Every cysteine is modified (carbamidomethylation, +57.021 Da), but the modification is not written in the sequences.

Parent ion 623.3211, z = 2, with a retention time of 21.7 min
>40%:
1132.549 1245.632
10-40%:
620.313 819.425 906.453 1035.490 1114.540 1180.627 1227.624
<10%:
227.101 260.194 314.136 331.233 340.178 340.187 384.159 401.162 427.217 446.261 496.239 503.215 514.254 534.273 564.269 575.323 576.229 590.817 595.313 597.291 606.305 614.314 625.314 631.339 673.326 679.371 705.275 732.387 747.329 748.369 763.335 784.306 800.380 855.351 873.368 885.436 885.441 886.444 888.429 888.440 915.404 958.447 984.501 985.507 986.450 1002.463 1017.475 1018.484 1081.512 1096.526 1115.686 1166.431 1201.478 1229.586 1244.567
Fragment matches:
  260.194 y2
  331.233 y3
  446.261 y4
  631.339 y6
  732.387 y7
  819.425 y8
  906.453 y9
  1035.490 y10
  1132.549 y11
  340.187 b3
  427.217 b4
  514.254 b5
  800.380 b8
  915.404 b9
  986.450 b10
  888.440 y9-H2O
  1017.475 y10-H2O
  1018.484 y10-NH3
  1114.540 y11-H2O
  496.239 b5-H2O
  597.291 b6-H2O
  1081.512 b11-H2O
  958.447 a10
  614.314 p-H2O++
  1245.632 p
  227.101 internal-PE
  314.136 internal-PES
Shortlist:
* LPESSTGQDALK (99%)
Modifications: none; Chemical formula: C52H88N14O21; Backbone bonds with an ion: 9 of 11; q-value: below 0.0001; Source protein: ABC transporter ATP-binding protein (CCNA_03408, A0A0H3CC83); Protein positions: 263-274; Residues whose order the peaks leave open: G7-Q8, L11-K12
Probable co-eluting peptide: IM(+15.99)VHQPSGGFR, charge 2, m/z 622.82; its peaks: y6 620.313, b5 625.314, y7 748.369, y8 885.436, y9 984.501

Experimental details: Derived from Caulobacter vibrioides NA1000. Sample details: strain: NA1000; material: whole cells. Peptides were produced with trypsin as the protease. MS used: timsTOF Pro.